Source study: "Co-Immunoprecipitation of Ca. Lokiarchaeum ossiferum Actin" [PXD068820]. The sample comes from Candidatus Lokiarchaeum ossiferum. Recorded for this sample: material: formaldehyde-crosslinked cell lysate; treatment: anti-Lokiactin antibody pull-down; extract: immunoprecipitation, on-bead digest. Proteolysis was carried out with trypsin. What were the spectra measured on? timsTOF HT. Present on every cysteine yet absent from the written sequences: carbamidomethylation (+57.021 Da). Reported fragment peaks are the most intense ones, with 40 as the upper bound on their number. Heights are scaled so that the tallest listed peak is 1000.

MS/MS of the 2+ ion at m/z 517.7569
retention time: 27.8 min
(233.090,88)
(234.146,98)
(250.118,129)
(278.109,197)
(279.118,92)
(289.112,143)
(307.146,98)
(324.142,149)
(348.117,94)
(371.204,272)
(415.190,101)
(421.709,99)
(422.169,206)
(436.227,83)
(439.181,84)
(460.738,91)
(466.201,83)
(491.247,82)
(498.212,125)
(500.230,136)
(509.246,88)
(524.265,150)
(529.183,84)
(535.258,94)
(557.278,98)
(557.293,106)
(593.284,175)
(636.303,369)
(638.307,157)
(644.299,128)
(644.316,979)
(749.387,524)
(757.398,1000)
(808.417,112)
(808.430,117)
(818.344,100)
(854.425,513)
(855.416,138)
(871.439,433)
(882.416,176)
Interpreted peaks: 234.146 (y2), 250.118 (a2), 278.109 (b2), 371.204 (y3), 436.227 (y7(2+)), 498.212 (internal-SWHS), 509.246 (p-NH3(2+)), 524.265 (internal-ISWH), 557.278 (y4), 644.316 (y5), 757.398 (y6), 854.425 (y7-NH3), 871.439 (y7)
Rank 1: YNISWHSK - firm, 99%
Modifications: none | Formula: C48H67N13O13 | Monoisotopic mass: 1033.4981 Da | Share of listed intensity explained: 52% | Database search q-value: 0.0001 | Protein's organism: Candidatus Lokiarchaeum | Observed mass: 1033.499 Da | Residues whose order the peaks leave open: S7-K8